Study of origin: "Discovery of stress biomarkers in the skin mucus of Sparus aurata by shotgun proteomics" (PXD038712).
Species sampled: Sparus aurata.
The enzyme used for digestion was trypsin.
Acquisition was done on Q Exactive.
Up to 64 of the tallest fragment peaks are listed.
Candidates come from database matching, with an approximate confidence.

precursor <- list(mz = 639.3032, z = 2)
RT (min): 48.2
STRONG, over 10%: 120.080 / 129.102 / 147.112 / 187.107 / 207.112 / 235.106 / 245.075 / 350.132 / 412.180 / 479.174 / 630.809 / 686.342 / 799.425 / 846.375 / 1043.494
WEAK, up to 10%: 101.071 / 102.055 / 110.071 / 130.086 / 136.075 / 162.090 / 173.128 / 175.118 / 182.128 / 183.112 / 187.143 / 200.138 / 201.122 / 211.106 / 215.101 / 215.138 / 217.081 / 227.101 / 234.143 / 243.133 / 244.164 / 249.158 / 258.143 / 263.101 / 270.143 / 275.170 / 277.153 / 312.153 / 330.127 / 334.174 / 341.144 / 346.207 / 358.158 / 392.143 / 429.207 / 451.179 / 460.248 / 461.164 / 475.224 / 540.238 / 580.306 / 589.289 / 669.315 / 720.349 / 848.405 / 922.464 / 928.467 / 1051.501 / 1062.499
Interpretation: SFDELPENAQK (prob. 99%)
Modifications: none
Bond coverage: 9 of 10
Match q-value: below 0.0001
Taxon: Sparus aurata
Neutral mass: 1276.592 Da
Residues the ladder does not order: S1-F2
Labelled peaks: immonium Q = 101.07, immonium E = 102.06, immonium F = 120.08, y1-18 = 129.10, y1-17 = 130.09, y1 = 147.11, a2 = 207.11, int. EL-28 = 215.14, int. DE-28 = 217.08, int. PE = 227.10, b2 = 235.11, int. EL = 243.13, int. DE = 245.08, y2-17 = 258.14, int. FD = 263.10, y2 = 275.17, int. PEN = 341.14, y3 = 346.21, b3 = 350.13, int. DEL = 358.16, int. FDE = 392.14, int. PENA = 412.18, a4 = 451.18, y4 = 460.25, b4-18 = 461.16, b4 = 479.17, int. PENAQ = 540.24, y5 = 589.29, y6-17 = 669.32, y6 = 686.34, y7 = 799.43, y8 = 928.47, y9 = 1043.49